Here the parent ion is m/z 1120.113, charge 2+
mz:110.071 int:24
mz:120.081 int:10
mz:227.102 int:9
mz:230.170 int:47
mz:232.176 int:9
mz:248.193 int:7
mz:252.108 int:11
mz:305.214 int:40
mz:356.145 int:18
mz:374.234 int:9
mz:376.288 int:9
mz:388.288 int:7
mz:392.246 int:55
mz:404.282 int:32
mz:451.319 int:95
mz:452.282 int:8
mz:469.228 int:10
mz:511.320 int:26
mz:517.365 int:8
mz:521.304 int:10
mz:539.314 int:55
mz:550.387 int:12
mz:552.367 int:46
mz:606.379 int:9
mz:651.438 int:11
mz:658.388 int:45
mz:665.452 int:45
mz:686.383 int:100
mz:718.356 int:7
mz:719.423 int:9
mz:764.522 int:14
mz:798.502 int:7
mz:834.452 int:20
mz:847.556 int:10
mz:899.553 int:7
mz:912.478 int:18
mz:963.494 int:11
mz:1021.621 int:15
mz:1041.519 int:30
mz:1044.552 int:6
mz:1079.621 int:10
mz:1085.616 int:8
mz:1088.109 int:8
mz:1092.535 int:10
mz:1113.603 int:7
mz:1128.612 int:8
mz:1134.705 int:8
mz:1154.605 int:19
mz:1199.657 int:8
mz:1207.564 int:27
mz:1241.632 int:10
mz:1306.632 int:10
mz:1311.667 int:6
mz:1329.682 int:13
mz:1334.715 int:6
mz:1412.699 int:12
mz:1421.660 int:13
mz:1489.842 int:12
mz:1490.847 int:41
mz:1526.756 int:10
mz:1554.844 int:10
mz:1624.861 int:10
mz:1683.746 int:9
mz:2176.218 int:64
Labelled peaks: 451.319 -> y1 +K[TMTpro], 552.367 -> y2 +T, 665.452 -> y3 +L, 764.522 -> y4 +V, 1085.616 -> y7 +SSM[Oxidation], 392.246 -> b1 +[TMTpro]-S, 539.314 -> b2 +F, 686.383 -> b3 +F, 912.478 -> b5 +PE, 1041.519 -> b6 +E, 1154.605 -> b7 +I, 1241.632 -> b8 +S, 847.556 -> y5-CH4SO, 1021.621 -> y7-CH4SO, 1134.705 -> y8-CH4SO, 1489.842 -> y11-CH4SO, 521.304 -> b2-H2O, 511.320 -> a2, 658.388 -> a3, 1088.109 -> parent-CH4SO 2+, 227.102 -> int PE, 356.145 -> int PEE, 469.228 -> int PEEI, 120.081 -> imm. F, 305.214 -> tag ion
Peptide call: [TMTpro]-SFFPEEISSM[Oxidation]VLTK[TMTpro] - confident
PTMs: a TMTpro tag on the N-terminus, oxidation on M10 and a TMTpro tag on K14
Cleavages seen: 11 of 13
Measured neutral mass: 2238.211 Da
Residues the ladder does not order: P4-E5, S9-M10

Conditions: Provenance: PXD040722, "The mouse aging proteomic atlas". The sample was taken from Mus musculus. Recorded for this sample: strain: C57BL/6J; genotype: wild type; mixed in run: ages 6, 15, 24 and 30 months. The protein sample was treated with trypsin for digestion. MS instrument: Orbitrap Fusion Lumos.